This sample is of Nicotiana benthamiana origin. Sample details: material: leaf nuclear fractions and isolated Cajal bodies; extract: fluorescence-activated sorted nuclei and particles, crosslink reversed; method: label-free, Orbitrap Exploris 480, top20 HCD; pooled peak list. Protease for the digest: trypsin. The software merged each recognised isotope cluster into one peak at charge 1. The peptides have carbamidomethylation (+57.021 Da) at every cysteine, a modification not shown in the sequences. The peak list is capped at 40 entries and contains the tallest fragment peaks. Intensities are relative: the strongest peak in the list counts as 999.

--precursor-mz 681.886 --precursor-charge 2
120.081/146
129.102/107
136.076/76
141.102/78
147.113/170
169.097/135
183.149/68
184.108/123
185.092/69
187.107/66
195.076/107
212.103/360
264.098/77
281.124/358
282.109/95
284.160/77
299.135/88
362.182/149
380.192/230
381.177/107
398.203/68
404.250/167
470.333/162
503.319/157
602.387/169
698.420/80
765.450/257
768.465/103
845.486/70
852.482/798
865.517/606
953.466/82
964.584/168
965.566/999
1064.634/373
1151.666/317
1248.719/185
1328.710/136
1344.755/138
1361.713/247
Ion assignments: [(147.113, "y1"), (404.250, "y4"), (503.319, "y5"), (602.387, "y6"), (765.450, "y7"), (852.482, "y8"), (965.566, "y9"), (1064.634, "y10"), (1151.666, "y11"), (1248.719, "y12"), (212.103, "b2"), (299.135, "b3"), (398.203, "b4"), (129.102, "y1-H2O"), (195.076, "b2-NH3"), (281.124, "b3-H2O"), (282.109, "b3-NH3"), (380.192, "b4-H2O"), (381.177, "b4-NH3"), (184.108, "a2"), (169.097, "SV-H2O internal"), (185.092, "PS internal"), (187.107, "SV internal"), (284.160, "PSV internal"), (136.076, "Imm-Y")]
Sequences that fit:
* NPSVLSYVVSAVK (almost certain)
Mods: none; Theoretical neutral mass: 1361.7555 Da; Neutral mass: 1361.757 Da